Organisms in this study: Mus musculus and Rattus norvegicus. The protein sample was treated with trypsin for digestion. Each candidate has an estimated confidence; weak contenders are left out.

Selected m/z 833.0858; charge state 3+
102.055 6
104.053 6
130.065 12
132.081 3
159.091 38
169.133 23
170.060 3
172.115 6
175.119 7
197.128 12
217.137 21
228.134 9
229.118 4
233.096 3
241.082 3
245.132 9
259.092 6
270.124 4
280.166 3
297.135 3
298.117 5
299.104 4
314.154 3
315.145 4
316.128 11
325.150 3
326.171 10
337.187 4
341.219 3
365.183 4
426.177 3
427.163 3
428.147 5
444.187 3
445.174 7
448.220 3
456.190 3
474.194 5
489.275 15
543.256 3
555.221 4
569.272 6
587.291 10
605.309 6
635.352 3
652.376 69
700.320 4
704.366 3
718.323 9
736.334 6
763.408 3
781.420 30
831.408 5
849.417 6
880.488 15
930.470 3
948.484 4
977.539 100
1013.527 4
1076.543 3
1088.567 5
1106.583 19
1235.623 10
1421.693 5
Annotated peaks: y9 = 977.54, y6 = 652.38, Imm-W = 159.09, y7 = 781.42, int(PV-28) = 169.13, a2 = 217.14, y10 = 1106.58, y9^2 = 489.28, y8 = 880.49, int(PV) = 197.13, int(WE) = 316.13, y11 = 1235.62, b6-18 = 587.29, int(EPV) = 326.17, b2 = 245.13, b7-18 = 718.32, int(VQ) = 228.13, y1 = 175.12, int(WEE) = 445.17, Imm-E = 102.06, int(EE) = 259.09, b7 = 736.33, Imm-M = 104.05, b8 = 849.42, y12 = 1421.69, int(WE-18) = 298.12, b8-18 = 831.41, y10-18 = 1088.57, int(QW) = 315.15, int(PN[-17.0265]GL) = 365.18, int(VE) = 229.12, b9 = 948.48, y6-17 = 635.35, int(EE-18) = 241.08, int(QWE) = 444.19, b9-18 = 930.47, int(WEE-18) = 427.16, y7-18 = 763.41, b3-18 = 314.15, int(VQWE) = 543.26, int(QWE-18) = 426.18, int(IVQ) = 341.22, b10 = 1076.54, int(TM) = 233.10
Leading candidate: MLSATTMIVQWEEPVEPN[-17.0265]GLIR (prob. 70%)